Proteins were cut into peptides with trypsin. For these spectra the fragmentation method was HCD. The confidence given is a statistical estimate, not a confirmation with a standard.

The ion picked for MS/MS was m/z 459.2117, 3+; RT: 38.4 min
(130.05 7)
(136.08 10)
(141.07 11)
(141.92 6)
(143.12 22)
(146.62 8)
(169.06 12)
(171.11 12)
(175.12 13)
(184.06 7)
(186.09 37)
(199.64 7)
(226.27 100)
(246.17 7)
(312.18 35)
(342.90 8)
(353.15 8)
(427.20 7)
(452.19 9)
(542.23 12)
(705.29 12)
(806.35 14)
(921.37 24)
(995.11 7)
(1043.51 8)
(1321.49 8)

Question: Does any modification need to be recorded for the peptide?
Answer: No, none.

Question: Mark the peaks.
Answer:
175.12  y1
312.18  y2
427.20  y3
542.23  y4
705.29  y5
353.15  y5++
806.35  y6
921.37  y7
186.09  b2
452.19  y7-H2O++
169.06  b2-NH3
143.12  internal-GI-CO
171.11  internal-GI
136.08  imm. Y

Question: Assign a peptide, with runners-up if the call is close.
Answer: ANVGIDTYDDHR
Certainty: very strong
Alternatives: none close

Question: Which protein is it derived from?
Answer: 3-phosphoshikimate 1-carboxyvinyltransferase (CHLRE_03g181300v5, A8JH48, Chlamydomonas reinhardtii), residues 461 to 472.

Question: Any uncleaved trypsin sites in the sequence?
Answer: There are none.